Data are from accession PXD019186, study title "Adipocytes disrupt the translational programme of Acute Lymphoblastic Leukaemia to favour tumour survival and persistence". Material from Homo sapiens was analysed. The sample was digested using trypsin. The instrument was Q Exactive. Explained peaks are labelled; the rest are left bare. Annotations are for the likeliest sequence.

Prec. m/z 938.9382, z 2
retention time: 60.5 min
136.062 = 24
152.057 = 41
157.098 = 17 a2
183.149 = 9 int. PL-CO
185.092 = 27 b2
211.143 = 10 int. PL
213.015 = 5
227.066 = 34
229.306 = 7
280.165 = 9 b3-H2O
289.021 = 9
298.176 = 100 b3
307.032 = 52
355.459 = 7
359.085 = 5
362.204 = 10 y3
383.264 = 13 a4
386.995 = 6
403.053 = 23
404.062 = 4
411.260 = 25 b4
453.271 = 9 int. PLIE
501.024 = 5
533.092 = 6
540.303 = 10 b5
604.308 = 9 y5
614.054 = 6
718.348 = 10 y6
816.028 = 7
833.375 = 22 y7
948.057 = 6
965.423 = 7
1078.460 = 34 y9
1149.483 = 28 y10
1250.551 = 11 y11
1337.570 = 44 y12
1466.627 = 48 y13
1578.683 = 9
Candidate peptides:
  SPLIESTANMDNNQSQK: secure, 99%
Mods: none | Calculated mass: 1875.8633 Da | Share of listed intensity explained: 63% | Organism: Homo sapiens | Neutral mass: 1875.862 Da | Order not shown by the fragments: S1-P2, N9-M10, N13-Q14, S15-K17